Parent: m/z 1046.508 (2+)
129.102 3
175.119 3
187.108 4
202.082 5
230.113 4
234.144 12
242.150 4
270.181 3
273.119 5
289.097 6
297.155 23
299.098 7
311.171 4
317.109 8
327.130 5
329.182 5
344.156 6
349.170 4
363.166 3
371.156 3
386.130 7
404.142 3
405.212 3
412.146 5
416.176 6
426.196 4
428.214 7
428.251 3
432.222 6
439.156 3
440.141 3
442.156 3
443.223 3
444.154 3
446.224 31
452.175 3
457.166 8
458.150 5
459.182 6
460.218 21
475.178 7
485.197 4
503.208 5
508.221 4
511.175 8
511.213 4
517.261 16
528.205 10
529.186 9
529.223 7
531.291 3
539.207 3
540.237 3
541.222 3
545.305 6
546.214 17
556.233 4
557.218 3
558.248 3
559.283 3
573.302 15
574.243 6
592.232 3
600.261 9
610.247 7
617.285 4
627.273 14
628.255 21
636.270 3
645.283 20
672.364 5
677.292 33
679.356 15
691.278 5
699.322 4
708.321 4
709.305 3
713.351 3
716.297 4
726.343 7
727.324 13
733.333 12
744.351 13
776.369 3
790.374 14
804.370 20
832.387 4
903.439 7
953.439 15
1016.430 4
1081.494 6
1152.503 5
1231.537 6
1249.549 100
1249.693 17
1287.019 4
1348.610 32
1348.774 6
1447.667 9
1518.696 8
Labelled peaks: 234.144 -> y2 +SK, 349.170 -> y3 +D, 446.224 -> y4 +P, 517.261 -> y5 +A, 677.292 -> y6 +C[+57.0215], 790.374 -> y7 +I, 953.439 -> y8 +Y, 1081.494 -> y9 +Q, 187.108 -> b2 +VS, 416.176 -> b4 +DN, 503.208 -> b5 +S, 574.243 -> b6 +A, 645.283 -> b7 +A, 744.351 -> b8 +V, 129.102 -> y1-H2O, 428.214 -> y4-H2O, 485.197 -> b5-H2O, 556.233 -> b6-H2O, 557.218 -> b6-NH3, 627.273 -> b7-H2O, 628.255 -> b7-NH3, 726.343 -> b8-H2O, 727.324 -> b8-NH3, 617.285 -> a7, 230.113 -> int SAA, 242.150 -> int AAV, 270.181 -> int AVV, 273.119 -> int NSA, 297.155 -> int PAQ, 299.098 -> int SDN-H2O, 317.109 -> int SDN, 329.182 -> int SAAV, 344.156 -> int NSAA, 363.166 -> int AQY, 371.156 -> int APDS, 404.142 -> int SDNS, 405.212 -> int QYI, 444.154 -> int C[+57.0215]APD, 460.218 -> int PAQY, 508.221 -> int YIC[+57.0215]A, 573.302 -> int PAQYI, 733.333 -> int PAQYIC[+57.0215]
Candidate sequences:
* VSDNSAAVVPAQYIC[+57.0215]APDSK	0.99
Modifications: carbamidomethylation on C15
Monoisotopic mass: 2090.9943 Da
Share of listed intensity explained: 47%
Bond coverage: 14 of 19
Source protein: Protein GREB1 (GREB1, Q4ZG55)
Protein positions: 1783-1802

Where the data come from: Taxonomy: Homo sapiens. Recorded for this sample: clinical group: histologically normal; time: adult; material: ovary; extract: basic reversed-phase peptide fractionation; method: basic reversed-phase fractionation, LTQ Orbitrap Elite; fraction: 07. The digest was prepared with trypsin. Fragmentation | HCD.